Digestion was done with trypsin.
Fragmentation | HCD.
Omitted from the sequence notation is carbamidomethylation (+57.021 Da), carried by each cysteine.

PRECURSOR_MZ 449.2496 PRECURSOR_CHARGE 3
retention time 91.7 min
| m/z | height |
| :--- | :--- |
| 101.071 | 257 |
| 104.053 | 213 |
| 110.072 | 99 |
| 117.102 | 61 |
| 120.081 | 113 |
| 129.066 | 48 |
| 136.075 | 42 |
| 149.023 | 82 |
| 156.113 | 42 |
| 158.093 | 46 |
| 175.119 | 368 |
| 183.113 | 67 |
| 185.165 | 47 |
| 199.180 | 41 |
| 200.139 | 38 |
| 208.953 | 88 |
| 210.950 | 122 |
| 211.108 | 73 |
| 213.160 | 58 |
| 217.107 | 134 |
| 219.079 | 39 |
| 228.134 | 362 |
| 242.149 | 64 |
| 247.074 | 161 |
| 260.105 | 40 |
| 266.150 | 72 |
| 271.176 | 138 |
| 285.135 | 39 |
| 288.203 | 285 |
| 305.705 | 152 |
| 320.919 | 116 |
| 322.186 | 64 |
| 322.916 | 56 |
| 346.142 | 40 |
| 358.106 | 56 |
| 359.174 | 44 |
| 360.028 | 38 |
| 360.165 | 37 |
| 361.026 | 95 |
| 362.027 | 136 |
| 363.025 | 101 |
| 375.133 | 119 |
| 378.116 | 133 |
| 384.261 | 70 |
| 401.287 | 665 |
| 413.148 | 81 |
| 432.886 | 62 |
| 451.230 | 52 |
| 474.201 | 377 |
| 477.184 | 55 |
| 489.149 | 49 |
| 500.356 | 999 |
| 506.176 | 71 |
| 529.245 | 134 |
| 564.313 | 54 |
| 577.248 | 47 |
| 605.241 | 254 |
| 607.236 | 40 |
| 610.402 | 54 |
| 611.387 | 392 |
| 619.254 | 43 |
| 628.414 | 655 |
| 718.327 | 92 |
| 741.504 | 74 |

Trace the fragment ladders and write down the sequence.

The 3+ precursor at m/z 449.2496 corresponds to a neutral mass of 1344.727 Da.

In the y series, reading runs from the C-terminus and begins at water plus a proton (19.018):
y1 175.119: +156.101 = R
y2 288.203: +113.084 = L/I
y3 401.287: +113.084 = L/I
y4 500.356: +99.069 = V
y5 628.414: +128.058 = Q
y6 741.504: +113.090 = L/I
Going from the last y ion to the whole peptide (MH+): 604.23 = a stretch that the mass alone does not identify

The b series goes from the N-terminus, and its starting value is a proton (1.007):
b2 228.134: +227.127 = a gap, perhaps A + R, or L/I + N, or Q + V
b3 359.174: +131.040 = M
b4 474.201: +115.027 = D
b5 605.241: +131.040 = M
b6 718.327: +113.086 = L/I

Sequence with mass gaps: [227.127 Da]MDMLQVLLR. Mass does not tell L from I, so L stands for either.

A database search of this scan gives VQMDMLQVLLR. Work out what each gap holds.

Gap 227.127 -> VQ (227.127)
Whole peptide: calculated 1344.726 Da, measured 1344.727.

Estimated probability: 99%
Peak assignments: 101.071 immonium Q | 104.053 immonium M | 158.093 y1-NH3 | 175.119 y1 | 185.165 internal VL-CO | 200.139 a2 | 211.108 b2-NH3 | 213.160 internal VL | 219.079 internal MD-CO | 228.134 b2 | 242.149 internal LQ | 247.074 internal MD | 260.105 internal QM | 271.176 y2-NH3 | 288.203 y2 | 359.174 b3 | 375.133 internal QMD | 378.116 internal MDM | 384.261 y3-NH3 | 401.287 y3 | 474.201 b4 | 500.356 y4 | 506.176 internal QMDM | 577.248 a5 | 605.241 b5 | 611.387 y5-NH3 | 628.414 y5 | 718.327 b6 | 741.504 y6